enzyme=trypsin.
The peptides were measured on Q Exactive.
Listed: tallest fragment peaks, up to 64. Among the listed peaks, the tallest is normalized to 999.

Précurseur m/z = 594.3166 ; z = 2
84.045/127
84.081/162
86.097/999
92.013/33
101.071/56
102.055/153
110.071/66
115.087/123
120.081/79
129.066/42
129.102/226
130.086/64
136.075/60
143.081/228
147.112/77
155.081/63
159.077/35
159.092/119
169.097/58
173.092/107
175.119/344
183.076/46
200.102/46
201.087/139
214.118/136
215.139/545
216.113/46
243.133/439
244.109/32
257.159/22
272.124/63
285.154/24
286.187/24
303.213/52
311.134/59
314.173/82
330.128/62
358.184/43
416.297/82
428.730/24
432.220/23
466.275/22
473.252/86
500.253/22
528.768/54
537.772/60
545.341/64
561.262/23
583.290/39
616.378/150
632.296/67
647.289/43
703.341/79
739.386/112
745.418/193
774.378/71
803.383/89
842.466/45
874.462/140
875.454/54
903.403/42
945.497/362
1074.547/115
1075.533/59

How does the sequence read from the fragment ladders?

Since the precursor at m/z 594.3166 has charge 2+, its neutral mass is 1186.619 Da.

y series, C-terminal residue first, counted from water plus a proton (19.018):
y1 175.119: +156.101 = R
y2 303.213: +128.094 = K
y3 416.297: +113.084 = L/I
y4 545.341: +129.044 = E
y5 616.378: +71.037 = A
y6 745.418: +129.040 = E
y7 874.462: +129.044 = E
y8 945.497: +71.035 = A
y9 1074.547: +129.050 = E
Remainder from the last y ion to MH+: 113.08 = L/I

b-ion ladder, read starting at the N-terminus, from a single proton (1.007):
b2 243.133: +242.126 = tentatively E + L/I, or K + N, order unknown
b3 314.173: +71.040 = A

Matched to IEAEEAELKR, 1186.619 Da calc. The steps do not tell L from I, so the letters chosen there are not shown by the ladders.

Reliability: almost certain
Fragment annotation:
mz,ion
86.10,imm. L/I
215.14,a2
243.13,b2
945.50,y8
175.12,y1
745.42,y6
84.08,imm. K-NH3
102.06,imm. E
616.38,y5
874.46,y7
201.09,internal-EA
84.05,imm. E-H2O
1074.55,y9
173.09,internal-EA-CO
473.25,y8(2+)
314.17,b3
416.30,y3
545.34,y4
330.13,internal-EAE
537.77,y9(2+)
528.77,y9-H2O(2+)
303.21,y2
183.08,internal-EA-H2O
428.73,y7-H2O(2+)
286.19,y2-NH3